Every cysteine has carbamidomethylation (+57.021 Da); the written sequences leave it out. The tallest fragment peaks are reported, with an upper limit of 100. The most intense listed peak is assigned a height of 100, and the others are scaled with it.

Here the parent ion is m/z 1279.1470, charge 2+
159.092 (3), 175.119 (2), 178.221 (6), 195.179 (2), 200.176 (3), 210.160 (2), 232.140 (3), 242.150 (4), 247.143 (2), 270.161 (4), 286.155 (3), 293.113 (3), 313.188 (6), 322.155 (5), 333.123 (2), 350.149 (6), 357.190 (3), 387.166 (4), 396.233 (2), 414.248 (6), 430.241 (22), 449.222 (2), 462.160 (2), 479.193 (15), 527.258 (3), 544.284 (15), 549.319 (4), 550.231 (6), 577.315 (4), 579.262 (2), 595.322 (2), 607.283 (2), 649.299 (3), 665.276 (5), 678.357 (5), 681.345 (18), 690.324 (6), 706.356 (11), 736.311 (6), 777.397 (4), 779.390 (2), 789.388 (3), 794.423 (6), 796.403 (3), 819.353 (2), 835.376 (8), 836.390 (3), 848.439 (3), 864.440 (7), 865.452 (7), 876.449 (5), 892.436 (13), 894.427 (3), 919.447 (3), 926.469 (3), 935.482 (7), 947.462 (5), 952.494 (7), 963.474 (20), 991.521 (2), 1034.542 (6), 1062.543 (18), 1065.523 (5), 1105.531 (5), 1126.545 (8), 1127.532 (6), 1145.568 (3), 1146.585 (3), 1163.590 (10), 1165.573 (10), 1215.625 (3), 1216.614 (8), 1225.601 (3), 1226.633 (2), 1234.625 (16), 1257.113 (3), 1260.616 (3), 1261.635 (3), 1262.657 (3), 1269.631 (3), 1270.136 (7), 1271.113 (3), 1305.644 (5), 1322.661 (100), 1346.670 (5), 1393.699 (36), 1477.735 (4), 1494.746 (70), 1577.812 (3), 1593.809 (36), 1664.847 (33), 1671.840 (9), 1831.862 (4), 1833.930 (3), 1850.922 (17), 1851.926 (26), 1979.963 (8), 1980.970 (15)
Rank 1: no peptide assigned

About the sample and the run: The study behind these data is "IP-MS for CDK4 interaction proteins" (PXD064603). The origin of the sample is Homo sapiens. Recorded for this sample: strain: HEK-293T; material: cells; genotype: Flag-CDK4 overexpression; treatment: anti-Flag immunoprecipitation; time: 48 h after transfection; extract: Flag M2-agarose pull-down, SDS-PAGE. Proteolysis: trypsin. Measured on Orbitrap Fusion Lumos (HCD).